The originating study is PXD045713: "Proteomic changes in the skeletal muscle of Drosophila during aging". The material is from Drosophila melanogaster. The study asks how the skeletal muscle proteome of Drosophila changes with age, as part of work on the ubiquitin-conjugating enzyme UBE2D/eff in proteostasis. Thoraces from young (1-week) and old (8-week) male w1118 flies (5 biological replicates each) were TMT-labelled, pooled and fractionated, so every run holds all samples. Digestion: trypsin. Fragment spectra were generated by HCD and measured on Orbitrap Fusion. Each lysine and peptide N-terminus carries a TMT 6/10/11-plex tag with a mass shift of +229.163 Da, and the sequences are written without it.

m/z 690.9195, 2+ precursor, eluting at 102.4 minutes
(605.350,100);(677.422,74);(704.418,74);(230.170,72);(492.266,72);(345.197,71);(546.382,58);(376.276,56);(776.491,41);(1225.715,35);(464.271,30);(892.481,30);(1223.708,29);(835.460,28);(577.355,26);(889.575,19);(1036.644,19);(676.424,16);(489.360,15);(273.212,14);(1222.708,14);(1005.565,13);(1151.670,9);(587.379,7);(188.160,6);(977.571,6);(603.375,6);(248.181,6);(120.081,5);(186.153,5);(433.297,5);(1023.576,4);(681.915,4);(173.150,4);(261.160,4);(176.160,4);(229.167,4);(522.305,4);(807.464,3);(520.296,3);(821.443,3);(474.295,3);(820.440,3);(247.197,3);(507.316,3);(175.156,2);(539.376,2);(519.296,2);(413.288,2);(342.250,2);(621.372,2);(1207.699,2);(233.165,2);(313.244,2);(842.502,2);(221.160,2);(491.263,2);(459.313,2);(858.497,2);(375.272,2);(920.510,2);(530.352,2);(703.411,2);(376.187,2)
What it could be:
1. DFLVMGLK (99%)
Modified residues: only the fixed ones
Monoisotopic mass: 1379.8252 Da
Mass error: -0.6 ppm
Explained intensity: 80%
Bonds covered: 7 of 7
Species: Drosophila melanogaster
Peak identities: 605.350 [b3], 677.422 [y4], 704.418 [b4], 230.170 [whole tag], 492.266 [b2], 345.197 [b1], 546.382 [y3], 376.276 [y1], 776.491 [y5], 464.271 [a2], 892.481 [b6], 835.460 [b5], 577.355 [a3], 889.575 [y6], 1036.644 [y7], 676.424 [a4], 489.360 [y2], 1005.565 [b7], 977.571 [a7], 120.081 [immonium F], 681.915 [prec-H2O++], 261.160 [int FL], 807.464 [a5], 233.165 [int FL-CO]